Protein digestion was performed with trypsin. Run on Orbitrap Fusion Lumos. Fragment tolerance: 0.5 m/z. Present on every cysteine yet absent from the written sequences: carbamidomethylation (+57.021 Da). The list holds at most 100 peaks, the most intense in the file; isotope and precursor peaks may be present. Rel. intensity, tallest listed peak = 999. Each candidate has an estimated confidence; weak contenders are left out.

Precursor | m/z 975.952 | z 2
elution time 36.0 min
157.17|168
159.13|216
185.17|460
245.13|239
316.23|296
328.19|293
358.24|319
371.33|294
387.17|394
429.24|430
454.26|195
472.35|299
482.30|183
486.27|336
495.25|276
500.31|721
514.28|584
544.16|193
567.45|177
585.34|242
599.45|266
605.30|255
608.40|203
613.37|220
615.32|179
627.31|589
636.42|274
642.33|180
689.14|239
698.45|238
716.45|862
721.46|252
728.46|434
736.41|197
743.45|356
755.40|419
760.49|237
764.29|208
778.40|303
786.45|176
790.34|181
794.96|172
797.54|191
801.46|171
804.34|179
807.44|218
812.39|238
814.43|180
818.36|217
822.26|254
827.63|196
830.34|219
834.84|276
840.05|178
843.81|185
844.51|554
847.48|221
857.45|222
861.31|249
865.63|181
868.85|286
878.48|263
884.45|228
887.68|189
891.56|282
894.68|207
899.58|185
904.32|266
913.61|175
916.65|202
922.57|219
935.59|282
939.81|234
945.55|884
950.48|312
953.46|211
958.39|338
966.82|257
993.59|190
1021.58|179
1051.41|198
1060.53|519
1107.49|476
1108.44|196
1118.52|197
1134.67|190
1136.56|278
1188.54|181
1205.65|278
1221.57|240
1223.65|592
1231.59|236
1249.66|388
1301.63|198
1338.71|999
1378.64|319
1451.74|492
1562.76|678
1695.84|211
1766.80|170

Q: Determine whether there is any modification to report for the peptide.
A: Modifications to report: none.

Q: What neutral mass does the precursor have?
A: M = (m/z − 1.00728) × 2 = 1949.889 Da.

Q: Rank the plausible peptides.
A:
  IAADEIDYDTKPDDWLA (99%)

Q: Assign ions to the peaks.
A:
y11 1338.71
y8 945.55
y6 716.45
b5 500.31
b14 1562.76
y10 1223.65
y7 844.51
y9 1060.53
y12 1451.74
b10 1107.49
b2 185.17
b7 728.46
y4-H2O 486.27
a5 472.35
b4 or y3-H2O 371.33
b8 891.56
y10-H2O 1205.65
a6 585.34
b6 613.37
W immonium 159.13
y14 1695.84
b10 M+1 1108.44
b5-H2O 482.30
y15 1766.80
a2 157.17

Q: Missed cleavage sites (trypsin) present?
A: No.

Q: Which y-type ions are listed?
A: y6, y7, y8, y9, y10, y11, y12, y14 and y15.

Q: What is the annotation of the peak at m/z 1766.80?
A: The ion y15 gives the peak at m/z 1766.80; it corresponds to the last 15 residues (ADEIDYDTKPDDWLA), charge 1+.

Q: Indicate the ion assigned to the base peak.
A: The ion y11 gives the peak at m/z 1338.71; it corresponds to the last 11 residues (DYDTKPDDWLA), charge 1+.